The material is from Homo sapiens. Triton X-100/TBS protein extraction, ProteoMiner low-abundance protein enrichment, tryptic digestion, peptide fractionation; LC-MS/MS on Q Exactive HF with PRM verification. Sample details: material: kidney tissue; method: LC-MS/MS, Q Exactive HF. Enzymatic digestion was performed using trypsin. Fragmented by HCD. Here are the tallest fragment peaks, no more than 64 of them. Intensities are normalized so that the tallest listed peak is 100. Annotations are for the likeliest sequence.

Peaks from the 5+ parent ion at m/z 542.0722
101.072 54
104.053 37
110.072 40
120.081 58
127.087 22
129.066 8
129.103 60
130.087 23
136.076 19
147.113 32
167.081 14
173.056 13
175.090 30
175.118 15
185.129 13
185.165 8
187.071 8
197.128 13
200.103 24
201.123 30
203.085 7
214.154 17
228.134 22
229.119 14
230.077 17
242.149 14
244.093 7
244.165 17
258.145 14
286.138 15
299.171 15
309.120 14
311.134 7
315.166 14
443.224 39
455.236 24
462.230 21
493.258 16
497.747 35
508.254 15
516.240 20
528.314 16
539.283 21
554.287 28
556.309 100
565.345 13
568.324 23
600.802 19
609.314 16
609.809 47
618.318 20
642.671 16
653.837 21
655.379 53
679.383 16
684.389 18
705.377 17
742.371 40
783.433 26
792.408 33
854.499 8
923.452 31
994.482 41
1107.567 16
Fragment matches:
101.072,imm. Q
104.053,imm. M
110.072,imm. H
129.103,y1-H2O+
130.087,y1-NH3+
147.113,y1+
173.056,DG internal
175.090,MA-CO internal
185.129,AL internal
187.071,AD internal
200.103,QA internal
203.085,MA internal
214.154,QL-CO internal
228.134,VQ internal
242.149,QL internal
244.093,EN internal
258.145,b2+
299.171,NAL internal
443.224,b4+
455.236,y4+
462.230,y8++
493.258,b9++
497.747,y9++
528.314,a5+
539.283,b5-NH3+
554.287,y10++
556.309,b5+
568.324,y5+
609.314,y11-H2O++
609.809,y11-NH3++
618.318,y11++
653.837,y12++
655.379,b6+
705.377,y6+
783.433,b7+
792.408,y7+
923.452,y8+
994.482,y9+
1107.567,y10+
Likeliest peptide: KENALVQMADGNQAQLAMSHLNGHK via the M+1 peak [90%]
Elemental formula: C112H185N37O37S2
Calculated mass: 2704.3174 Da
Protein: Polypyrimidine tract-binding protein 1 (PTBP1, P26599)
Protein positions: 400-424
Protein's organism: Homo sapiens
Order not fixed by the main ion series: K1-E2, N3-A4, M8-A9, D10-Q13, N22-H24